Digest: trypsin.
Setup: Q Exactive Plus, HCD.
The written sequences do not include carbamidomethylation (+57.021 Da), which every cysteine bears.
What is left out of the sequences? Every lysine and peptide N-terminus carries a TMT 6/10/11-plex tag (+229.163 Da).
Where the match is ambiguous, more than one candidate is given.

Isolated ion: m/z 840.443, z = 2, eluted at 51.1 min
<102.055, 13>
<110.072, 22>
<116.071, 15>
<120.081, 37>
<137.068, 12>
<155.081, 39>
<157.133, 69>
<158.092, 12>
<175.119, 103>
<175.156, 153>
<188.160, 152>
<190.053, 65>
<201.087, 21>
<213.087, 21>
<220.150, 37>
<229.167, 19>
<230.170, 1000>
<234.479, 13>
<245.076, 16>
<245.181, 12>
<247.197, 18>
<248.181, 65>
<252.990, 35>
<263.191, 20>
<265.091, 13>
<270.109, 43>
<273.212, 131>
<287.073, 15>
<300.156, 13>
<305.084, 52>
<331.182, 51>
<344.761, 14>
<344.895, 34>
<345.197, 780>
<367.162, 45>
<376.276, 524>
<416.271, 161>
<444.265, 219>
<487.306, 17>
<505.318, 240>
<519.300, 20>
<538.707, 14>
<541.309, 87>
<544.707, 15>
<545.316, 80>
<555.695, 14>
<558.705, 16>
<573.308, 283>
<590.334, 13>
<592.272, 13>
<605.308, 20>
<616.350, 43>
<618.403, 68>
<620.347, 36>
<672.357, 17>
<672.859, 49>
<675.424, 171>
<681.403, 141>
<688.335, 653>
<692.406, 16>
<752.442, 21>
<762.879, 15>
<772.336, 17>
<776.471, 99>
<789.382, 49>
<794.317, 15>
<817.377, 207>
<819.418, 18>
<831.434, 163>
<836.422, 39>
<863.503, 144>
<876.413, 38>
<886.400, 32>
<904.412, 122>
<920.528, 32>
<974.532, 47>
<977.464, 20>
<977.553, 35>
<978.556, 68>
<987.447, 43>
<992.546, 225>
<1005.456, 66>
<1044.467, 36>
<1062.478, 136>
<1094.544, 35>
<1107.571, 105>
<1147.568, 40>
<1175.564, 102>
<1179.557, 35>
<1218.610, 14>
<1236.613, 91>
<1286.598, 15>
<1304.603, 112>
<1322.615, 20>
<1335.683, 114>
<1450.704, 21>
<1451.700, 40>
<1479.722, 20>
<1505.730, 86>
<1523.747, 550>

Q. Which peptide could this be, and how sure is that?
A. DVEDESTGLEK - fairly high

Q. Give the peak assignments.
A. y1+ at 376.28 | y2+ at 505.32 | y3+ at 618.40 | y4+ at 675.42 | y5+ at 776.47 | y6+ at 863.50 | y7+ at 992.55 | y8+ at 1107.57 | y9+ at 1236.61 | y10+ at 1335.68 | b1+ at 345.20 | b2+ at 444.27 | b3+ at 573.31 | b4+ at 688.34 | b5+ at 817.38 | b6+ at 904.41 | b7+ at 1005.46 | b8+ at 1062.48 | b9+ at 1175.56 | b10+ at 1304.60 | y2-H2O+ at 487.31 | y7-H2O+ at 974.53 | y9-H2O+ at 1218.61 | b6-H2O+ at 886.40 | b7-H2O+ at 987.45 | b8-H2O+ at 1044.47 | b10-H2O+ at 1286.60 | a2+ at 416.27 | a3+ at 545.32 | a5+ at 789.38 | a6+ at 876.41 | a7+ at 977.46 | a9+ at 1147.57 | p-H2O++ at 831.43 | int. ED at 245.08 | int. GLE at 300.16 | immonium E at 102.06 | intact tag at 230.17

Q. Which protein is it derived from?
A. Serpin B5 (Serpinb5, P70124), residues 235 to 245.

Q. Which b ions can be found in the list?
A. b1, b2, b3, b4, b5, b6, b7, b8, b9 and b10.

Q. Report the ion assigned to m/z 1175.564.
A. m/z 1175.564: b9+, the first 9 residues (DVEDESTGL), charge 1+.